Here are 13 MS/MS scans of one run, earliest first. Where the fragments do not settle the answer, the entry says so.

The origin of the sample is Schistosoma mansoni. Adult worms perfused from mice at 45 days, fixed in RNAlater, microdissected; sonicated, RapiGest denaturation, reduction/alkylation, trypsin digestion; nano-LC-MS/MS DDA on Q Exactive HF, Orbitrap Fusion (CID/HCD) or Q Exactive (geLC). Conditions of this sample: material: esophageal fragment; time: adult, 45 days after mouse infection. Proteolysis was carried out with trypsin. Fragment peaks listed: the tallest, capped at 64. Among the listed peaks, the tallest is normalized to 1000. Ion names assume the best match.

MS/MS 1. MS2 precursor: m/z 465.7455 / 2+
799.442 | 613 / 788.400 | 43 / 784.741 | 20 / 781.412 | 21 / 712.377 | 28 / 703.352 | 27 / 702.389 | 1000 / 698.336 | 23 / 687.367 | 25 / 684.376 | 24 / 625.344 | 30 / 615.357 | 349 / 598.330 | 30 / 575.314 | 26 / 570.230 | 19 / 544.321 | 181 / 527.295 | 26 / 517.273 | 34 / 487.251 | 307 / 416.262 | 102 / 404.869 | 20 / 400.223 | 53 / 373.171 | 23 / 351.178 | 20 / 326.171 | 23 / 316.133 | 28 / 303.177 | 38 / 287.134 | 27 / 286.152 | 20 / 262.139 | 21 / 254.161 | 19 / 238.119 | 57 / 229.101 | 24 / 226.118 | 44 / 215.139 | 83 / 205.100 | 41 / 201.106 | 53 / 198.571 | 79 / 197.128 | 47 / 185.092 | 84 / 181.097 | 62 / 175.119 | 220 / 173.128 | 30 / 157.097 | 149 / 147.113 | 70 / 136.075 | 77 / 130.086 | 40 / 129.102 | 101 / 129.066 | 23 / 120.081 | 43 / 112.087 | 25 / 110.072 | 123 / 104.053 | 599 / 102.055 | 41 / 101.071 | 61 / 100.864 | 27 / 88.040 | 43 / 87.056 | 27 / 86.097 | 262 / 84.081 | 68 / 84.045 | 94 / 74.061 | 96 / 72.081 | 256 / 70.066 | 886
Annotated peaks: 175.119 is y1 | 303.177 is y2 | 416.262 is y3 | 544.321 is y4 | 615.357 is y5 | 702.389 is y6 | 799.442 is y7 | 400.223 is y7(2+) | 229.101 is b2 | 316.133 is b3 | 286.152 is y2-17 | 527.295 is y4-17 | 598.330 is y5-17 | 684.376 is y6-18 | 201.106 is a2 | 157.097 is internal PS-28 | 185.092 is internal PS | 287.134 is internal SAQ | 70.066 is immonium P | 84.045 is immonium Q-17 | 86.097 is immonium L/I | 101.071 is immonium Q | 104.053 is immonium M | 112.087 is immonium R-17
Best candidate: MPSAQLQR (confidence 99%)
Modified residues: none
Explained intensity: 69%
Residues whose order the peaks leave open: none

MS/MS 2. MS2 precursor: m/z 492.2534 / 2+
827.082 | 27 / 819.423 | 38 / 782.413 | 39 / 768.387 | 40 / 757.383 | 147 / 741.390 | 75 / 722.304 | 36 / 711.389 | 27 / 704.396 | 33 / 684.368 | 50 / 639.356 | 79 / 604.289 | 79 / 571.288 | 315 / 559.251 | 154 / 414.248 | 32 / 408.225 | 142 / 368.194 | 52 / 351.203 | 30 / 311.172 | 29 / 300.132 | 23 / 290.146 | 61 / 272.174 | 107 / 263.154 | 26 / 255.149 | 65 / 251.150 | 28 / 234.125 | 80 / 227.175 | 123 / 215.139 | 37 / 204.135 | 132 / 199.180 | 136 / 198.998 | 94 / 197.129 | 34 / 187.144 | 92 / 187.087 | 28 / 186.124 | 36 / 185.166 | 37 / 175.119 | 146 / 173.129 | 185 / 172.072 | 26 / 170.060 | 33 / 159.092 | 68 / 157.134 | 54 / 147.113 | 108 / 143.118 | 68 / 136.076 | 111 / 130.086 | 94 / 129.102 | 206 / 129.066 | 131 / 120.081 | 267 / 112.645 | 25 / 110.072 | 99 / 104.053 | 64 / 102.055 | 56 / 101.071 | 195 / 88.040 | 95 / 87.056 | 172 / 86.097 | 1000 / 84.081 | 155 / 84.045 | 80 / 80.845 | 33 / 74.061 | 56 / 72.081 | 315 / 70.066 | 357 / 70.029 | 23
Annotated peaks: 147.113 is y1 | 204.135 is y2 | 351.203 is y3 | 408.225 is y4 | 571.288 is y5 | 684.368 is y6 | 741.390 is y7 | 129.066 is b2 | 300.132 is b4 | 129.102 is y1-18 | 130.086 is y1-17 | 186.124 is y2-18 | 559.251 is b6-17 | 101.071 is a2 | 172.072 is internal NG | 84.081 is immonium K-17 | 86.097 is immonium L/I | 87.056 is immonium N | 120.081 is immonium F | 136.076 is immonium Y
Best candidate: GANGIYGFGK (confidence 99%)
Modified residues: none
Explained intensity: 50%
Residues whose order the peaks leave open: G1-A2

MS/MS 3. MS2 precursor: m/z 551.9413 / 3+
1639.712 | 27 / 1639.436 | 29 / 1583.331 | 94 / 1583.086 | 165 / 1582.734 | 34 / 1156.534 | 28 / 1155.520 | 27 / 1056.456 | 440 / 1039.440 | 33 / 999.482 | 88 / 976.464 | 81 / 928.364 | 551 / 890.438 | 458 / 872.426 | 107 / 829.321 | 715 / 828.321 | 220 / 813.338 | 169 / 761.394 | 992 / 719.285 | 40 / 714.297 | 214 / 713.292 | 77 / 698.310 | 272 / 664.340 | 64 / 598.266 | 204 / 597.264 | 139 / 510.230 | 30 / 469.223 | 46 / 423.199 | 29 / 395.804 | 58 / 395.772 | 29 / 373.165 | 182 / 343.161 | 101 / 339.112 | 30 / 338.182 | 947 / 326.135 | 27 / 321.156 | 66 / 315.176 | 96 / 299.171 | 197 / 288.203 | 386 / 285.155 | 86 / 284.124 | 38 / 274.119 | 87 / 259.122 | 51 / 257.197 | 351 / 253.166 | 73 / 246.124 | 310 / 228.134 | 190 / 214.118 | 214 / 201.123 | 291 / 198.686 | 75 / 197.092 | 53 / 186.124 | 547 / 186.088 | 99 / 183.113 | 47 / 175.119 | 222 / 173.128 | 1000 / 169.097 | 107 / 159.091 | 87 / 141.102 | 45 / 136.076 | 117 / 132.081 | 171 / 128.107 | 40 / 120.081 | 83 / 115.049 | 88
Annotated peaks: 175.119 is y1 | 338.182 is y2 | 510.230 is y4 | 597.264 is y5 | 698.310 is y6 | 813.338 is y7 | 928.364 is y8 | 1056.456 is y9 | 1155.520 is y10 | 201.123 is b2 | 321.156 is y2-17 | 1039.440 is y9-17 | 183.113 is b2-18 | 173.128 is a2 | 285.155 is internal NAV | 299.171 is internal LNA | 136.076 is immonium Y
Best candidate: SLLNAVKDDTSGDYR (confidence 99%)
Modified residues: none
Explained intensity: 39%
Residues whose order the peaks leave open: S1-L2, L3-A5, G12-D13
Probable second peptide in the scan: SWDDEMYR [z=2] - 274.119 is b2 | 469.223 is y3 | 598.266 is y4 | 713.292 is y5 | 828.321 is y6

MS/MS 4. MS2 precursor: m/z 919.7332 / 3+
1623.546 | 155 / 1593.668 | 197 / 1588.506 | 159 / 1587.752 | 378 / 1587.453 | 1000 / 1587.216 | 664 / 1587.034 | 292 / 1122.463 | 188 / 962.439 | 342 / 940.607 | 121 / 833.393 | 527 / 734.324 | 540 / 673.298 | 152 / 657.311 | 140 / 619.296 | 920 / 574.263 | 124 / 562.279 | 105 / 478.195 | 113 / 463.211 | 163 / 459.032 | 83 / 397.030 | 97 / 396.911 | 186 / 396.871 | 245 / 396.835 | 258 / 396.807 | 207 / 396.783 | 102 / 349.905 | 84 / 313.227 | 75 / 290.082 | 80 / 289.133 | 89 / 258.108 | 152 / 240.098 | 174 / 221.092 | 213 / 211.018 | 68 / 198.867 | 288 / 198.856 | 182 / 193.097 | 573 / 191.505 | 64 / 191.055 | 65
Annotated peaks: 463.211 is y3 | 562.279 is y4 | 619.296 is y5 | 734.324 is y6 | 833.393 is y7 | 962.439 is y8 | 1122.463 is y9 | 1593.668 is y13 | 221.092 is b2 | 478.195 is b4 | 574.263 is b10-17(2+) | 193.097 is a2 | 240.098 is internal EQ-18 | 258.108 is internal EQ | 289.133 is internal C[+57.0215]K | 290.082 is internal EC[+57.0215]
Best candidate: GYEQIDGIC[+57.0215]KDINEC[+57.0215]EVDGVC[+57.0215]QR (confidence 90%)
Modified residues: carbamidomethylation on C9, carbamidomethylation on C15 and carbamidomethylation on C21
Explained intensity: 47%
Residues whose order the peaks leave open: G1-Y2, E3-Q4, I5-K10, D11-E14, C21-R23

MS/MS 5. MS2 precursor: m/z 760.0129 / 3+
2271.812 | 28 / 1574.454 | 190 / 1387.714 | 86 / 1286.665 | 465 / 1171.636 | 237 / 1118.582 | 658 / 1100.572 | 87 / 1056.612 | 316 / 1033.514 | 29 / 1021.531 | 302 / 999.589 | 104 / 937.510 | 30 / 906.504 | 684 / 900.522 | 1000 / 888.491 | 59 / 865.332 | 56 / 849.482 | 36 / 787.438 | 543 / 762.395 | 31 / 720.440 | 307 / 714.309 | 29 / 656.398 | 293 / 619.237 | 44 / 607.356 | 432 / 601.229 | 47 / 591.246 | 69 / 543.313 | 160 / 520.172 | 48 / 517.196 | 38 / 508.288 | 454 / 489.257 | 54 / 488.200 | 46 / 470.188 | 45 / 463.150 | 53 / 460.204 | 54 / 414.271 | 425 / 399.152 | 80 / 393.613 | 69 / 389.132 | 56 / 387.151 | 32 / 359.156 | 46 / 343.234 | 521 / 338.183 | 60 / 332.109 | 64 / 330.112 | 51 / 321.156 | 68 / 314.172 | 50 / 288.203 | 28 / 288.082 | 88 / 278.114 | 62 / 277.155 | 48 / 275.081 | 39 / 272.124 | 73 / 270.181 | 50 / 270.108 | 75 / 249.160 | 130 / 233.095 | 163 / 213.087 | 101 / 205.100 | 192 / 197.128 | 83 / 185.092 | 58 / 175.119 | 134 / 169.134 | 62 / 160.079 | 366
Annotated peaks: 175.119 is y1 | 338.183 is y2 | 508.288 is y4 | 607.356 is y5 | 720.440 is y6 | 849.482 is y7 | 906.504 is y8 | 1021.531 is y9 | 1118.582 is y10 | 277.155 is b2 | 321.156 is y2-17 | 888.491 is y8-18 | 1100.572 is y10-18 | 865.332 is b7-18 | 249.160 is a2 | 270.108 is internal PDG | 270.181 is internal LVG | 399.152 is internal PDGE
Best candidate: LYNC[+57.0215]C[+57.0215]ATYNPDGELVGLYR (confidence 99%)
Modified residues: carbamidomethylation on C4 and carbamidomethylation on C5
Explained intensity: 36%
Residues whose order the peaks leave open: L1-Y2, N3-N9, G16-L17
Probable second peptide in the scan: MTDDGVLMLEAPVK [z=2] - 233.095 is b2 | 343.234 is y3 | 414.271 is y4 | 463.150 is b4 | 520.172 is b5 | 543.313 is y5 | 619.237 is b6 | 656.398 is y6 | 787.438 is y7 | 900.522 is y8 | 999.589 is y9 | 1056.612 is y10 | 1171.636 is y11 | 1286.665 is y12 | 1387.714 is y13

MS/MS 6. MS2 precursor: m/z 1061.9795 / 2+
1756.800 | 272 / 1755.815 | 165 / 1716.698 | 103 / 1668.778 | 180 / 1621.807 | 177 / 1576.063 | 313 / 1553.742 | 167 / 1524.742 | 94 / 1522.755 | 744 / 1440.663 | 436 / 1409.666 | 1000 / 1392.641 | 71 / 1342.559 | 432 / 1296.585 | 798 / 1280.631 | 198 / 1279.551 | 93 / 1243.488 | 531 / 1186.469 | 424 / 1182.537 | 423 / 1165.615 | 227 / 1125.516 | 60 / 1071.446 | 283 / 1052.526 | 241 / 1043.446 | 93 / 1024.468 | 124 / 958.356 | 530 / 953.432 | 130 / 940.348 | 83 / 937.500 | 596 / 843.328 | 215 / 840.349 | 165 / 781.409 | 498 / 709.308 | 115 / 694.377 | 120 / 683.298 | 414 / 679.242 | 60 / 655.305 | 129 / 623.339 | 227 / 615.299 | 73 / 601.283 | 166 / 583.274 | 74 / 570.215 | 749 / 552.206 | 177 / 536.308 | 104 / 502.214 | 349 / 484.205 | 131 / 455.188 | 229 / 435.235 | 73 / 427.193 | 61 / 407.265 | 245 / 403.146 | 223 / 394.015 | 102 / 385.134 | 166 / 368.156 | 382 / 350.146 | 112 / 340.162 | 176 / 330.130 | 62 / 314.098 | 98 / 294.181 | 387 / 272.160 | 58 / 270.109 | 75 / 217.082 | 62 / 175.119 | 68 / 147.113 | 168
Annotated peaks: 147.113 is y1 | 294.181 is y2 | 407.265 is y3 | 536.308 is y4 | 623.339 is y5 | 694.377 is y6 | 781.409 is y7 | 937.500 is y9 | 1052.526 is y10 | 1165.615 is y11 | 1280.631 is y12 | 1440.663 is y13 | 1553.742 is y14 | 1668.778 is y15 | 1755.815 is y16 | 368.156 is b3 | 455.188 is b4 | 570.215 is b5 | 683.298 is b6 | 843.328 is b7 | 958.356 is b8 | 1071.446 is b9 | 1186.469 is b10 | 1243.488 is b11 | 1342.559 is b12 | 1716.698 is b16 | 350.146 is b3-18 | 552.206 is b5-18 | 940.348 is b8-18 | 340.162 is a3 | 427.193 is a4 | 655.305 is a6 | 1043.446 is a9 | 217.082 is internal SE
Best candidate: [+42.0106]-STHSDLC[+57.0215]DLDGVSASELFK (confidence 99%)
Modified residues: acetylation on the N-terminus and carbamidomethylation on C7
Explained intensity: 59%
Residues whose order the peaks leave open: S1-H3
Probable second peptide in the scan: VDDTAVIINGTALMC[+57.0215]NPYR [z=2] - 175.119 is y1 | 330.130 is b3 | 435.235 is y3 | 502.214 is b5 | 601.283 is b6 | 709.308 is y5 | 840.349 is y6 | 953.432 is y7 | 1024.468 is y8 | 1125.516 is y9 | 1182.537 is y10 | 1296.585 is y11 | 1409.666 is y12 | 1522.755 is y13

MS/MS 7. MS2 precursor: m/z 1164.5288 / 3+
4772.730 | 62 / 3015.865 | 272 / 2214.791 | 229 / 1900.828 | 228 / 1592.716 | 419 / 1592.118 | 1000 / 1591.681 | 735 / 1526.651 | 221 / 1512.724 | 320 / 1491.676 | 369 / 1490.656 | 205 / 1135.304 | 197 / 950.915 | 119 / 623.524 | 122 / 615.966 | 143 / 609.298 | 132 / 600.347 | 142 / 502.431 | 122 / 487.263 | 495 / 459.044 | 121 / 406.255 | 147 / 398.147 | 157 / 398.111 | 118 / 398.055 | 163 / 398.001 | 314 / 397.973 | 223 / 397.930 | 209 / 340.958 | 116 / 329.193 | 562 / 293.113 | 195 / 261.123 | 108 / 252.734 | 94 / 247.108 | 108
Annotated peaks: 329.193 is y3 | 487.263 is y5 | 600.347 is y6 | 1900.828 is y16 | 950.915 is y16(2+) | 1490.656 is b13 | 1591.681 is b14
Best candidate: GDKFLEHDFAC[+57.0215]GITPYEFDENFC[+57.0215]VIGTPGR (confidence 60%); alternatively something unlisted (confidence 40%)

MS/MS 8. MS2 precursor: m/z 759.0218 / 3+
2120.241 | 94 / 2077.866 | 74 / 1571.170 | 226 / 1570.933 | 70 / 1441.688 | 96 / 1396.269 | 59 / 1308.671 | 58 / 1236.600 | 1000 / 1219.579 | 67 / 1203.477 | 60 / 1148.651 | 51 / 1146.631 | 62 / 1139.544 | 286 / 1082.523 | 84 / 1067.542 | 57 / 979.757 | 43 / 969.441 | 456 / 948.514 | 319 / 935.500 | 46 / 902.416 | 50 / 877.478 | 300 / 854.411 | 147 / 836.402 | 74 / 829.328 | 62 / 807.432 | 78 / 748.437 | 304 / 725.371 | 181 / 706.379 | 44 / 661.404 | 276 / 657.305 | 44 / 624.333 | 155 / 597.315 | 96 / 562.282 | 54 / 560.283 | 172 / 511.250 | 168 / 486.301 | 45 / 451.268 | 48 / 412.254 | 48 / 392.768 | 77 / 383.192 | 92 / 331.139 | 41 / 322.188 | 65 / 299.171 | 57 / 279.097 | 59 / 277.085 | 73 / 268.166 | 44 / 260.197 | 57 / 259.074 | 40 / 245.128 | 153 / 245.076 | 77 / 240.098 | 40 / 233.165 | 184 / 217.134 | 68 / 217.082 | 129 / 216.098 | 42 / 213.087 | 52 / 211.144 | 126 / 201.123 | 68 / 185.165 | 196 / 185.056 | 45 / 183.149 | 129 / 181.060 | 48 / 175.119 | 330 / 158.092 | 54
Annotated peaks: 175.119 is y1 | 322.188 is y2 | 597.315 is y4 | 725.371 is y5 | 854.411 is y6 | 969.441 is y7 | 1082.523 is y8 | 1139.544 is y9 | 1236.600 is y10 | 158.092 is y1-17 | 836.402 is y6-18 | 1219.579 is y10-17 | 233.165 is a2 | 268.166 is internal LPG | 383.192 is internal PGID
Best candidate: FLSNGMM[+15.9949]ELPGIDEQQFFR (confidence 50%); alternatively FLSNGM[+15.9949]MELPGIDEQQFFR (confidence 45%)
Probable second peptide in the scan: LVPDLNAIYDSQAESPIYLR [z=3] - 451.268 is y3 | 661.404 is y5 | 748.437 is y6 | 877.478 is y7 | 948.514 is y8 | 1441.688 is y12

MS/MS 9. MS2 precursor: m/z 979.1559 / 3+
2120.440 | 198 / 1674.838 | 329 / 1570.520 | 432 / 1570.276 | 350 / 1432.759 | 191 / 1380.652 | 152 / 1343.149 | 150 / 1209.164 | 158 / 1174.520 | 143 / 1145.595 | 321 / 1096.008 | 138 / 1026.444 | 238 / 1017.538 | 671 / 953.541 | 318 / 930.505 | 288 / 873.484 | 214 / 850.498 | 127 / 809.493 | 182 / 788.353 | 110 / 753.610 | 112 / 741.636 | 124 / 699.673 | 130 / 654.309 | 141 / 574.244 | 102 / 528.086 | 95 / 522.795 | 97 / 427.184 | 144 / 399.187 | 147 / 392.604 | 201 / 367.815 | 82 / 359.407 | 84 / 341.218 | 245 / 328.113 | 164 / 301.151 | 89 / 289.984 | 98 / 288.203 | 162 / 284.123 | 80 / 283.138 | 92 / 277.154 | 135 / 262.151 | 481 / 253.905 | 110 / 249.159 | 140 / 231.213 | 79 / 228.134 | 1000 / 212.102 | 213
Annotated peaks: 288.203 is y2 | 873.484 is y7 | 930.505 is y8 | 1017.538 is y9 | 1145.595 is y10 | 228.134 is b2 | 341.218 is b3 | 953.541 is y9-64 | 284.123 is internal GPE | 328.113 is internal PDD | 427.184 is internal PDDV
Best candidate: NILPDDVPNLFSNTSYQSGPEM[+15.9949]VILR (confidence 90%)
Modified residues: oxidation on M22
Explained intensity: 39%
Residues whose order the peaks leave open: N1-I2, P4-Y16, P20-I24, L25-R26

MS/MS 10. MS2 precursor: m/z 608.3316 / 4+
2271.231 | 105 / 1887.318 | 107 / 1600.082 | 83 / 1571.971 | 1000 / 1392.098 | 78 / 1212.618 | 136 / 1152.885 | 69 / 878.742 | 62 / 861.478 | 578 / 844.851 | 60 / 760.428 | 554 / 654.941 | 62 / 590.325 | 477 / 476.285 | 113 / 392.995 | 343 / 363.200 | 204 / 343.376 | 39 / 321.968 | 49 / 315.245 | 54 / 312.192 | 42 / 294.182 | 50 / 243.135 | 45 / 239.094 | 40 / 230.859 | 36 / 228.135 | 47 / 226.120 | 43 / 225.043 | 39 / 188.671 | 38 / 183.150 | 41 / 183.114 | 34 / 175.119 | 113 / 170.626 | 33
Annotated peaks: 175.119 is y1 | 363.200 is y3 | 476.285 is y4 | 590.325 is y5 | 760.428 is y7 | 861.478 is y8 | 1212.618 is b10 | 228.135 is internal LN | 243.135 is internal LE | 294.182 is internal PLT-18 | 312.192 is internal PLT
Best candidate: FHDKIDTLLEFPLTGLNLTSR (confidence 90%)
Modified residues: none
Explained intensity: 49%
Residues whose order the peaks leave open: F1-E10, F11-L13, G15-L16, T19-S20

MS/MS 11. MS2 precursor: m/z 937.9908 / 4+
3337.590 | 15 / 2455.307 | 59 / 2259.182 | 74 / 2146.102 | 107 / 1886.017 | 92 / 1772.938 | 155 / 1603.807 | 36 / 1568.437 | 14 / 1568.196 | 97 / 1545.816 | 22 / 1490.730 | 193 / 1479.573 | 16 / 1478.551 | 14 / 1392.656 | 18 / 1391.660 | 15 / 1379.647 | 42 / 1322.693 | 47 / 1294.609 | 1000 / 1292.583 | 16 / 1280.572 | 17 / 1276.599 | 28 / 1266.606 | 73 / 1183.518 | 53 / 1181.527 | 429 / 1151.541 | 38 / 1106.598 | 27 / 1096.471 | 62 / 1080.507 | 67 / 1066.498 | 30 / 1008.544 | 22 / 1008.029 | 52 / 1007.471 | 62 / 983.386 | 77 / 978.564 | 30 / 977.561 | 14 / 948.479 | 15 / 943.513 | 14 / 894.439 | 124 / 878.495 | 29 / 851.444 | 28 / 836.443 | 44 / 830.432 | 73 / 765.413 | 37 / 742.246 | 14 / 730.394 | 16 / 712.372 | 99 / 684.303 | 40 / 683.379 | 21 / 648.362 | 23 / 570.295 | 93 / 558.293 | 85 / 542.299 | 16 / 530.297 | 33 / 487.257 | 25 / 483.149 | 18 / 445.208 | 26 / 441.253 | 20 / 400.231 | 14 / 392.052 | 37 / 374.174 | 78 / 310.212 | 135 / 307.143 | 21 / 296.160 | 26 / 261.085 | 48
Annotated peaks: 400.231 is y3 | 487.257 is y4 | 712.372 is y6 | 648.362 is y12(2+) | 1545.816 is y14 | 830.432 is y15(2+) | 1772.938 is y16 | 1886.017 is y17 | 943.513 is y17(2+) | 1008.029 is y18(2+) | 2146.102 is y19 | 2259.182 is y20 | 2455.307 is y22 | 836.443 is b7 | 1066.498 is b9 | 1181.527 is b10 | 1294.609 is b11 | 1391.660 is b12 | 1490.730 is b13 | 1603.807 is b14 | 851.444 is y7-17 | 1276.599 is b11-18 | 1266.606 is a11 | 310.212 is internal IPV | 374.174 is internal LME | 441.253 is internal PVLM | 483.149 is internal HDDD | 570.295 is internal PVLME | 683.379 is internal PVLMEI | 1392.656 is b12 iso1
Best candidate: VVIQC[+57.0215]VHDDDIPVLMEIINSYGGSLIRPQSPQR (confidence 90%)
Modified residues: carbamidomethylation on C5
Explained intensity: 70%
Residues whose order the peaks leave open: V1-H7, S20-Y21, G22-R27, P28-Q29, P31-R33
Probable second peptide in the scan: APEFIPPLIESQIVEAGEPITFEC[+57.0215]K [z=3] - 307.143 is y2 | 445.208 is b4 | 558.293 is b5 | 684.303 is y5 | 894.439 is y7 | 978.564 is b9 | 1080.507 is y9 | 1151.541 is y10 | 1280.572 is y11 | 1322.693 is b12 | 1379.647 is y12

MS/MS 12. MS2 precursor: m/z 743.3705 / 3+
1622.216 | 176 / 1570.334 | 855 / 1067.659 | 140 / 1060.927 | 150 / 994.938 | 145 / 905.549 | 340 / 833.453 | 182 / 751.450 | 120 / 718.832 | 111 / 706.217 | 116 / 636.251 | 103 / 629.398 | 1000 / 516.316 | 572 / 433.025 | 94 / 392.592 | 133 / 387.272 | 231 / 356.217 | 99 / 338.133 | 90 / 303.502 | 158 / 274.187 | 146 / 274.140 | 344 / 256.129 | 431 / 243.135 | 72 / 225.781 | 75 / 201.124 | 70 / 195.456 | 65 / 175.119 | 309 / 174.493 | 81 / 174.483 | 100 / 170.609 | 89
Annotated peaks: 175.119 is y1 | 274.187 is y2 | 387.272 is y3 | 516.316 is y4 | 629.398 is y5 | 905.549 is y7 | 274.140 is b3 | 256.129 is b3-18 | 243.135 is internal LE | 356.217 is internal LLE
Best candidate: SSVIFSDIDDDEYLLELVR (confidence 90%)
Modified residues: none
Explained intensity: 54%
Residues whose order the peaks leave open: S1-V3, I4-E12, Y13-L14

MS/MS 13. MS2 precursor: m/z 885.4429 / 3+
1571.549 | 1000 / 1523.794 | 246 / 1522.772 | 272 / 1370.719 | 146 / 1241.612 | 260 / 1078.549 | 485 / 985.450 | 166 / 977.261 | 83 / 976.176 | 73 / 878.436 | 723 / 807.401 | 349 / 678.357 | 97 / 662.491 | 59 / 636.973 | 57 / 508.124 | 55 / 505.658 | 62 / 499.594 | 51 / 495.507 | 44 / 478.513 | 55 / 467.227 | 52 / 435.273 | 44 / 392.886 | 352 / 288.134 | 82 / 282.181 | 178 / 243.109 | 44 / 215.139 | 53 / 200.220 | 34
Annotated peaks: 435.273 is y3 | 678.357 is y5 | 807.401 is y6 | 878.436 is y7 | 1078.549 is y9 | 1241.612 is y10 | 1522.772 is y13 | 985.450 is b9 | 467.227 is b4-18 | 215.139 is a2 | 243.109 is internal QN | 282.181 is internal PAL
Best candidate: ELQNLDSNAFPALYSLAENELFR (confidence 90%)
Modified residues: none
Explained intensity: 53%
Residues whose order the peaks leave open: E1-A9, P11-L13, S15-L16, N19-E20, L21-R23